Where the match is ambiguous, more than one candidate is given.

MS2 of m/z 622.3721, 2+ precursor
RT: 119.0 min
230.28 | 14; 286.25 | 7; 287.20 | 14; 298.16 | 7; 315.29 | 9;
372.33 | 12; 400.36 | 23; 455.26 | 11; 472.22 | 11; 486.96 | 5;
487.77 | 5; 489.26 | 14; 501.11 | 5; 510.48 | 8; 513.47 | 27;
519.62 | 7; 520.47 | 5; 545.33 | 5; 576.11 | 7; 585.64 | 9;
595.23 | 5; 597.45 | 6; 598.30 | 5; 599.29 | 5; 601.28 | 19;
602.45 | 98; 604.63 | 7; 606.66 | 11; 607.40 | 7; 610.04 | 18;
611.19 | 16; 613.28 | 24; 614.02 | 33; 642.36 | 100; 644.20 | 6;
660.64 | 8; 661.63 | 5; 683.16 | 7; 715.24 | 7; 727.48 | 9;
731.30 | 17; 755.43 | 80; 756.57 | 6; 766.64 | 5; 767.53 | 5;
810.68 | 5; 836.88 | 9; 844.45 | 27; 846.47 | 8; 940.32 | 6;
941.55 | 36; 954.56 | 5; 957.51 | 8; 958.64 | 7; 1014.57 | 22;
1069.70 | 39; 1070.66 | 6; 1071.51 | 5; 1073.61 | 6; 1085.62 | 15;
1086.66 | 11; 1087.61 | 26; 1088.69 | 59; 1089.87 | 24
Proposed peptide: [+229.1629]-GLLEIWQR, probability 99%
Modifications: a TMT 6/10/11-plex tag on the N-terminus
Chemical formula: C55[13C]4H95N14[15N]O14
Error: +0.7 ppm
Intensity explained: 54%
Taxon: Paratrimastix pyriformis
Observed mass: 1242.730 Da
Peak identities:
  286.25 y2-NH3+
  287.20 b1+
  372.33 a2+
  400.36 b2+
  472.22 y3-NH3+
  489.26 y3+
  513.47 b3+
  602.45 y4+
  613.28 p-H2O++
  642.36 b4+
  727.48 a5+
  731.30 y5+
  755.43 b5+
  756.57 b5+ isotope
  844.45 y6+
  941.55 b6+
  957.51 y7+
  1069.70 b7+
  1070.66 b7+ isotope

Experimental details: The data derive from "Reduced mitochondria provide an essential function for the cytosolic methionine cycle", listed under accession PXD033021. The sample is from Paratrimastix pyriformis. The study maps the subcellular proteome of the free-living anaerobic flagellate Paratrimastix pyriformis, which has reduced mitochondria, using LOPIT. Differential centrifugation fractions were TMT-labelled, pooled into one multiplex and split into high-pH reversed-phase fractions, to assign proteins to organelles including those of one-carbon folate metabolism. Sample conditions: material: cells; tmt channels: differential centrifugation subcellular fractions (LOPIT). The enzyme used for digestion was trypsin. Recorded with CID fragmentation (instrument: Orbitrap Fusion). MS2 resolution: low (0.5 m/z tolerance).